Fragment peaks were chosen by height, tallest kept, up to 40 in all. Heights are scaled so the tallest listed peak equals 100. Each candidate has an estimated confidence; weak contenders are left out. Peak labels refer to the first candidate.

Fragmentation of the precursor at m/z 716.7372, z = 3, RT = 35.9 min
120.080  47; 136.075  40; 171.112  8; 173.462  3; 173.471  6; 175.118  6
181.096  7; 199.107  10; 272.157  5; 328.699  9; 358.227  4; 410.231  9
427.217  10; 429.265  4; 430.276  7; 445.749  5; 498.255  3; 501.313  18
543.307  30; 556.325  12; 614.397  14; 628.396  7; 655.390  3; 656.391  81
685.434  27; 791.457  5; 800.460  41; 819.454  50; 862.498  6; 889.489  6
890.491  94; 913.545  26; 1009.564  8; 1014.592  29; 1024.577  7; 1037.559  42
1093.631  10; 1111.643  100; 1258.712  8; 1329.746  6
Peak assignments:
- y11, 1111.643
- b6, 890.491
- b4, 656.391
- b5, 819.454
- immonium F, 120.080
- b7, 1037.559
- y8, 800.460
- immonium Y, 136.075
- b3, 543.307
- y10, 1014.592
- y7, 685.434
- y9, 913.545
- y5, 501.313
- y6, 614.397
- y11^2+, 556.325
- y11-H2O, 1093.631
- int PTID, 427.217
- int PT, 199.107
- a7, 1009.564
- int PT-CO, 171.112
- y12, 1258.712
- int PT-H2O, 181.096
- y4, 430.276
- a4, 628.396
- y1, 175.118
- a6, 862.498
- y13, 1329.746
- a5, 791.457
- b2, 429.265
- b1, 358.227
- int PTIDA, 498.255
Peptide call: [+229.1629]-QANLYAFPTIDALAAALR
Match confidence: almost certain
Monoisotopic mass: 2147.1942 Da; Precursor error: -2.1 ppm; Matched intensity: 94%; Cleavages seen: 15 of 17; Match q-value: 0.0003

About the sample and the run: organism=Thermochaetoides thermophila. Recorded for this sample: strain: CGMCC 3.17990; material: mycelium; medium: CCM medium; time: 3 days growth; temperature: 30, 50 and 55 °C mixed in one TMT set; fraction: 11. The proteins had been digested by trypsin. Spectra were acquired by HCD fragmentation; the instrument was Q Exactive Plus.